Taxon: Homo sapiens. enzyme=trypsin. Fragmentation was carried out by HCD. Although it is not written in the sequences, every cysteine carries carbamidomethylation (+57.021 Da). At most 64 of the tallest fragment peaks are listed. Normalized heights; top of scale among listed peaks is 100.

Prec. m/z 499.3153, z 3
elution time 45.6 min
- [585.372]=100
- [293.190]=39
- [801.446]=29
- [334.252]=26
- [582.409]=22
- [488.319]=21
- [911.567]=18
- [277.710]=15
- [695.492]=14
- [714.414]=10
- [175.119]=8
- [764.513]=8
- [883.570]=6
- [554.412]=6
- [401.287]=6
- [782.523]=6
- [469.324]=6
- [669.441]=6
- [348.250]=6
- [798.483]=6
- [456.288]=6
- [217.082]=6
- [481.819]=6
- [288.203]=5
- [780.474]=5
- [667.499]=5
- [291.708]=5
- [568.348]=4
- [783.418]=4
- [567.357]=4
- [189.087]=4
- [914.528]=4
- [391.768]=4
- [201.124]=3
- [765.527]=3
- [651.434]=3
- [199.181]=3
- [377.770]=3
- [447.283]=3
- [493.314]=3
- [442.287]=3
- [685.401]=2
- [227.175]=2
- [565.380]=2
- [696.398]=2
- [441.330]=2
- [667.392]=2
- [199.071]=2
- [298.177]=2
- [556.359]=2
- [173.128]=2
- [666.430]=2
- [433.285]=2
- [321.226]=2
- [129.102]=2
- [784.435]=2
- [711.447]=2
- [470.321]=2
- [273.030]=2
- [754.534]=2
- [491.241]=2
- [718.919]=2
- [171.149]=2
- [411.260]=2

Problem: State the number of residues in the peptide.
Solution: Residue count: 13.

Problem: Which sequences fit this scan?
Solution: KRALLLSEPSLLR
Confidence: 0.99
Alternatives: none

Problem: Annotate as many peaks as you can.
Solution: 175.119 [y1+]; 288.203 [y2+]; 401.287 [y3+]; 488.319 [y4+]; 585.372 [y5+]; 293.190 [y5++]; 714.414 [y6+]; 801.446 [y7+]; 914.528 [y8+]; 469.324 [b4+]; 582.409 [b5+]; 291.708 [b5++]; 695.492 [b6+]; 348.250 [b6++]; 782.523 [b7+]; 391.768 [b7++]; 911.567 [b8+]; 456.288 [b8++]; 567.357 [y5-H2O+]; 568.348 [y5-NH3+]; 696.398 [y6-H2O+]; 565.380 [b5-NH3+]; 764.513 [b7-H2O+]; 447.283 [b8-H2O++]; 441.330 [a4+]; 554.412 [a5+]; 667.499 [a6+]; 754.534 [a7+]; 883.570 [a8+]; 493.314 [prec-H2O+++]; 173.128 [internal LS-CO]; 189.087 [internal SE-CO]; 199.071 [internal SE-H2O]; 199.181 [internal LL-CO]; 201.124 [internal LS]; 217.082 [internal SE]; 227.175 [internal LL]; 298.177 [internal PSL]; 411.260 [internal PSLL]

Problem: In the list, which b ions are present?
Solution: b4, b5, b6, b7 and b8.

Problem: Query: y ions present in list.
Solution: y1, y2, y3, y4, y5, y6, y7 and y8.

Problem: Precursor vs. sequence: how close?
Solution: The error is -0.4 ppm, given a calculated m/z of 499.3155.

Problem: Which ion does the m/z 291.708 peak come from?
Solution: Peak m/z 291.708 -> b5++: the first 5 residues (KRALL), charge 2+.